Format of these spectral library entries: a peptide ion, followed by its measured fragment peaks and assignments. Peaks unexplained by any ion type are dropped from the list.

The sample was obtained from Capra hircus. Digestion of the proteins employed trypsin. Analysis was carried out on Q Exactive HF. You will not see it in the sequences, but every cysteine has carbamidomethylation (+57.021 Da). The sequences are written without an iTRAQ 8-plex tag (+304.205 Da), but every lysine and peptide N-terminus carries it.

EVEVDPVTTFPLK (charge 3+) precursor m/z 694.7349
	102.055[4.7] [immonium E]
	169.133[21.0] [int(PV-CO)]
	185.092[16.4] [int(DP-CO)]
	197.129[7.1] [int(PV)]
	203.102[2.6] [int(TT)]
	213.087[4.0] [int(DP)]
	215.103[7.1] [int(VD)]
	229.118[3.3] [int(VE)]
	326.133[3.1] [int(EVD-H2O)]
	331.229[13.2] [y3^2]
	344.143[2.0] [int(EVD)]
	404.764[2.8] [y4^2]
	406.259[2.8] [a1]
	434.252[26.4] [b1]
	451.314[41.4] [y1]
	505.320[2.5] [a2]
	533.320[23.4] [b2]
	564.399[15.4] [y2]
	634.365[4.2] [a3]
	661.452[52.8] [y3]
	662.354[36.9] [b3]
	743.421[4.4] [b4-H2O]
	761.429[16.8] [b4]
	808.517[6.1] [y4]
	858.439[11.3] [b5-H2O]
	876.457[100.0] [b5]
	973.509[4.7] [b6]
	1044.578[2.3] [a7]
	1072.579[5.7] [b7]
	1155.615[2.9] [b8-H2O]
	1256.669[2.2] [b9-H2O]
How sure: near certain